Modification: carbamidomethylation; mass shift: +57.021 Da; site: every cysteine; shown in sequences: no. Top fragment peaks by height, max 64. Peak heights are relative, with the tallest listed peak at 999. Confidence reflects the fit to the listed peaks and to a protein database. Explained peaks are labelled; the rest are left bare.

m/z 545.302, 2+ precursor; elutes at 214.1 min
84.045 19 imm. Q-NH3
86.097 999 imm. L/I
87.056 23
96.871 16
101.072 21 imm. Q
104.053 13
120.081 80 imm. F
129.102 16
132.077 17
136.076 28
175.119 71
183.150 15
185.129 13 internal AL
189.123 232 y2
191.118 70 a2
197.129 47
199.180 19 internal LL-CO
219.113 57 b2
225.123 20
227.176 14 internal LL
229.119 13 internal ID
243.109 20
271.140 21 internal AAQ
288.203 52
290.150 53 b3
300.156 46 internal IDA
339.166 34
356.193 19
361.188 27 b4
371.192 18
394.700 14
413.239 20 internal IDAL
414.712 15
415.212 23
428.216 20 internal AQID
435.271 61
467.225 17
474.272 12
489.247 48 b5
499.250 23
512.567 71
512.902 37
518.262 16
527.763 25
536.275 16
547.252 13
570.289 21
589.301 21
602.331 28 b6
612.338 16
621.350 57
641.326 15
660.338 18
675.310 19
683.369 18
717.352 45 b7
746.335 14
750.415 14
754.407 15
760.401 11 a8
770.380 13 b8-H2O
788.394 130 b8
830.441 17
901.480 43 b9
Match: AFAAQIDALLG
Probability: 99%
Chemical formula: C50H80N12O15
Theoretical neutral mass: 1088.5866 Da
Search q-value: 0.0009
Neutral mass: 1088.589 Da

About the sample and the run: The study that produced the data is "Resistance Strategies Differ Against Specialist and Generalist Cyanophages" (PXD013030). Sample details: organism: Synechococcus; treatment: cyanophage infection. The digest was prepared with trypsin. Note that the data were acquired on Q Exactive with HCD fragmentation.